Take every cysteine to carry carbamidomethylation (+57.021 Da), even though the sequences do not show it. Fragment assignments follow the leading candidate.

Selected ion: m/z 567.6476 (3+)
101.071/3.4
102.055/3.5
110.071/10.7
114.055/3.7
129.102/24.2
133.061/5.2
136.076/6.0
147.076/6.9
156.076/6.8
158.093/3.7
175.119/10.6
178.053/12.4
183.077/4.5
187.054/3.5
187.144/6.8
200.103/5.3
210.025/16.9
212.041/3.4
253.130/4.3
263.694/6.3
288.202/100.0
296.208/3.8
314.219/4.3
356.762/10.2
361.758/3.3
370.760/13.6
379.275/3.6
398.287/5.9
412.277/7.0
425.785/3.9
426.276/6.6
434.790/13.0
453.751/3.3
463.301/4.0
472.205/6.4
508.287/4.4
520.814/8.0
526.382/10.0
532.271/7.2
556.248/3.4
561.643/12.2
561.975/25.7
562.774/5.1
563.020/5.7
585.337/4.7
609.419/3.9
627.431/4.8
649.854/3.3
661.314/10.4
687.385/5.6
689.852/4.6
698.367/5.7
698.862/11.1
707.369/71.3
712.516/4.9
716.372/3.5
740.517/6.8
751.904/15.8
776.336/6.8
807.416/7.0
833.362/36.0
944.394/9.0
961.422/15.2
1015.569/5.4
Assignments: y1 = 175.119, y2 = 288.202, y4 = 532.271, y5 = 661.314, y6 = 776.336, y7 = 833.362, y8 = 961.422, y12^2+ = 716.372, b3 = 398.287, b4 = 526.382, b4^2+ = 263.694, b5 = 627.431, b5^2+ = 314.219, b6 = 740.517, b6^2+ = 370.760, b7^2+ = 434.790, b8^2+ = 463.301, b9^2+ = 520.814, b10^2+ = 585.337, b11^2+ = 649.854, b12^2+ = 707.369, y1-NH3 = 158.093, y8-NH3 = 944.394, y8-H2O^2+ = 472.205, b5-H2O = 609.419, b6-H2O^2+ = 361.758, b7-H2O^2+ = 425.785, b7-NH3^2+ = 426.276, b12-H2O^2+ = 698.367, b12-NH3^2+ = 698.862, a6 = 712.516, precursor-H2O^3+ = 561.643, precursor-NH3^3+ = 561.975, immonium Q = 101.071, immonium E = 102.055
Peptide matches:
1. RIKKTIQGDEEDLR [confident, 99%]
Monoisotopic mass: 1699.9217 Da | Precursor error: -0.4 ppm | Intensity explained: 69% | Bonds covered: 12 of 13 | Protein: Alpha-soluble NSF attachment protein (NAPA, P54920) | Protein positions: 282-295 | Organism: Homo sapiens | Residues the ladder does not order: R1-I2

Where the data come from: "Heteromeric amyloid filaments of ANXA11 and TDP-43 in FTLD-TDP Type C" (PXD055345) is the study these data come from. The sample derives from Homo sapiens. Sample conditions: material: prefrontal cortex, sarkosyl-insoluble filament extract; clinical group: FTLD-TDP type C; extract: sarkosyl-insoluble, chymotrypsin digest; fraction: 1. Digestion enzyme: chymotrypsin. Measured on Q Exactive Plus (HCD).